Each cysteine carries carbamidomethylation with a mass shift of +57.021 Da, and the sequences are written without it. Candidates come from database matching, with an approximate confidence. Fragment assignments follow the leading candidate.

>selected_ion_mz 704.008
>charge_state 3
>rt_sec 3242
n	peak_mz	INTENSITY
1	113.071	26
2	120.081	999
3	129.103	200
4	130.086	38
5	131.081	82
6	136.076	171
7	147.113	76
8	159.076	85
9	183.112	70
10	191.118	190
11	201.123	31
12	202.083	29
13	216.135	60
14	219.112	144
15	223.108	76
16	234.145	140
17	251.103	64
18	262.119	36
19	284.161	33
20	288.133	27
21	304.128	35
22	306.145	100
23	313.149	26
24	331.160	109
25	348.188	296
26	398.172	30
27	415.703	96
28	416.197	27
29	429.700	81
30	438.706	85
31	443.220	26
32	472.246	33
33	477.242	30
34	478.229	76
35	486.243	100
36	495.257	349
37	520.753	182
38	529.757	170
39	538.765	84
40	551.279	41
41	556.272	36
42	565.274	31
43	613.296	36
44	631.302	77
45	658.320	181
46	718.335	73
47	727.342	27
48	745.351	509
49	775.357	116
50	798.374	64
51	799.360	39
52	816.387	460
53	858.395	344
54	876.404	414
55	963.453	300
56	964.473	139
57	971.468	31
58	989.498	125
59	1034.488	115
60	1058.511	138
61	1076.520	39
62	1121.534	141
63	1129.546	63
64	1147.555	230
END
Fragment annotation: y1 at 147.113, y2 at 234.145, y3 at 348.188, y4 at 495.257, y5 at 658.320, y6 at 745.351, y7 at 816.387, y8 at 963.453, y9 at 1034.488, y10 at 1121.534, b4 at 443.220, b6 at 631.302, b7 at 718.335, b8 at 775.357, b9 at 876.404, b9++ at 438.706, b10 at 989.498, b11 at 1076.520, b11++ at 538.765, b12 at 1147.555, y1-H2O at 129.103, y1-NH3 at 130.086, y2-H2O at 216.135, y3-NH3 at 331.160, y4-H2O at 477.242, y4-NH3 at 478.229, y6-H2O at 727.342, y7-H2O at 798.374, y7-NH3 at 799.360, b6-H2O at 613.296, b9-H2O at 858.395, b9-H2O++ at 429.700, b10-H2O at 971.468, b10-H2O++ at 486.243, b11-H2O at 1058.511, b11-H2O++ at 529.757, b12-H2O at 1129.546, b12-H2O++ at 565.274, internal GT-CO at 131.081, internal GT at 159.076, internal LS-H2O at 183.112, internal AF-CO at 191.118, internal LS at 201.123, internal NS at 202.083, internal AF at 219.112, internal SY-CO at 223.108, internal SY at 251.103, internal FN at 262.119, internal SAF-H2O at 288.133, internal SAF at 306.145, internal SYF at 398.172, immonium F at 120.081, immonium Y at 136.076
Plausible peptides:
- KGEQTSSGTLSAFASYFNSK (confidence 0.99)
Mods: none
Calculated mass: 2109.0015 Da
Explained intensity: 92%
Bond coverage: 15 of 19
Source protein: Disabled homolog 2 (DAB2, P98082)
Protein's organism: Homo sapiens
Precursor neutral mass: 2109.002 Da
Residues the ladder does not order: K1-Q4, T5-S6

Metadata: Species sampled: Homo sapiens. Sample conditions: run type: fraction series; material: kidney cortex biopsy, pooled; fraction: gel slice 11. The protease used was trypsin. Data were collected on Q Exactive HF.